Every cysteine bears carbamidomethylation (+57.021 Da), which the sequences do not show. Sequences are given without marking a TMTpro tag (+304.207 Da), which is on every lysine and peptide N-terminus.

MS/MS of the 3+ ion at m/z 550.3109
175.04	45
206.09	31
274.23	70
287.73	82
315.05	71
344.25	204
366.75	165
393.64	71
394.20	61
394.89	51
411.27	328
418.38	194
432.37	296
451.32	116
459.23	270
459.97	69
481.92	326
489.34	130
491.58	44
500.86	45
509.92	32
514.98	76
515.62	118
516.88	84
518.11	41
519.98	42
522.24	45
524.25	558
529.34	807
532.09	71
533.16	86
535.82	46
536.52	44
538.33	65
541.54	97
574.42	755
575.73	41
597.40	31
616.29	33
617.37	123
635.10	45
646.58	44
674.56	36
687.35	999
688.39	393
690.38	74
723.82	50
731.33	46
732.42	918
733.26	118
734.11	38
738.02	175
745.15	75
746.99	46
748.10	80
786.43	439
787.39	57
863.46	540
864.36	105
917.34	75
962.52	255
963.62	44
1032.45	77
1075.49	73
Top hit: IAQDMVLYHVR
Match probability: 0.99
Bond coverage: 10 of 10
From protein: Rod cGMP-specific 3',5'-cyclic phosphodiesterase subunit beta (Pde6b, P23440)
Termini: one end was not made by the enzyme
Order not fixed by the main ion series: none
Fragment ions:
175.04	45 y1
206.09	31 y3^2
274.23	70 y2
287.73	82 y4^2
315.05	71 unassigned
344.25	204 y5^2
366.75	165 b4^2
393.64	71 y6^2
394.20	61 unassigned
394.89	51 unassigned
411.27	328 y3
418.38	194 b1
432.37	296 b5^2
451.32	116 unassigned
459.23	270 y7^2
459.97	69 unassigned
481.92	326 b6^2
489.34	130 b2
491.58	44 unassigned
500.86	45 unassigned
509.92	32 unassigned
514.98	76 unassigned
515.62	118 unassigned
516.88	84 y8^2
518.11	41 unassigned
519.98	42 unassigned
522.24	45 unassigned
524.25	558 unassigned
529.34	807 b7-H2O^2
532.09	71 unassigned
533.16	86 unassigned
535.82	46 unassigned
536.52	44 unassigned
538.33	65 b7^2
541.54	97 unassigned
574.42	755 y4
575.73	41 unassigned
597.40	31 unassigned
616.29	33 y10^2
617.37	123 b3
635.10	45 unassigned
646.58	44 unassigned
674.56	36 unassigned
687.35	999 y5
688.39	393 unassigned
690.38	74 unassigned
723.82	50 unassigned
731.33	46 unassigned
732.42	918 b4
733.26	118 b4 13C
734.11	38 unassigned
738.02	175 b10^2
745.15	75 unassigned
746.99	46 unassigned
748.10	80 unassigned
786.43	439 y6
787.39	57 y6 13C
863.46	540 b5
864.36	105 b5 13C
917.34	75 unassigned
962.52	255 b6
963.62	44 b6 13C
1032.45	77 y8
1075.49	73 b7

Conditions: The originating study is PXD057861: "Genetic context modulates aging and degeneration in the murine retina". This sample is of Mus musculus origin. The sample: material: retina; mixed conditions: nine mouse strains at 4, 12 and 18 months, both sexes, plus pooled carrier channel. Cleavage enzyme: trypsin. Instrument and fragmentation method: Orbitrap Eclipse, CID. MS2 resolution: low (0.5 m/z tolerance).